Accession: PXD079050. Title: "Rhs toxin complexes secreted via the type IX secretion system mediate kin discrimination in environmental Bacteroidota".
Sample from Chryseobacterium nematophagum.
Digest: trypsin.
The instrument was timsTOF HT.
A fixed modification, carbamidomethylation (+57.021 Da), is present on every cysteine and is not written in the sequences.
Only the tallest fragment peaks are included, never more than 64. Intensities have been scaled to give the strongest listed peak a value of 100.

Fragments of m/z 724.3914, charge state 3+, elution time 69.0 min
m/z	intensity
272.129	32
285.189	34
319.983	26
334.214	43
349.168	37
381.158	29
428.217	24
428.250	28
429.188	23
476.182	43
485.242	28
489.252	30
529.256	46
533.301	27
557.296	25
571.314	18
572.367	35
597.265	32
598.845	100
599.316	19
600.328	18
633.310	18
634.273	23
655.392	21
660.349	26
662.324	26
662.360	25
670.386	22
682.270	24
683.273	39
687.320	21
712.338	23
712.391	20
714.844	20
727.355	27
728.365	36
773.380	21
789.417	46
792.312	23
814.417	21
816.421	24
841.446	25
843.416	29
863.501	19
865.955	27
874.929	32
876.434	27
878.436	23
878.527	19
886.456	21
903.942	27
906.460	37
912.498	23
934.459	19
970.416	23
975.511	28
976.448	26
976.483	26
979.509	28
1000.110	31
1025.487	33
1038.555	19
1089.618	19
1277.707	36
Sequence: QAAITNEILEIVSGAEALKNS, probability 0.90
Mods: none
Chemical formula: C93H159N25O34
Calculated monoisotopic mass: 2170.1481 Da
Precursor error: +2.0 ppm
Cleavages seen: 6 of 20
Protein match: ATP synthase gamma chain (atpG, A0A3M7LA47)
Residues the ladder does not order: Q1-N6, L9-I11, G14-S21
Ions assigned:
- 789.417: y8
- 876.434: y9
- 975.511: y10
- 599.316: b6
- 728.365: b7
- 841.446: b8
- 600.328: y12-H2O++
- 1277.707: b12-H2O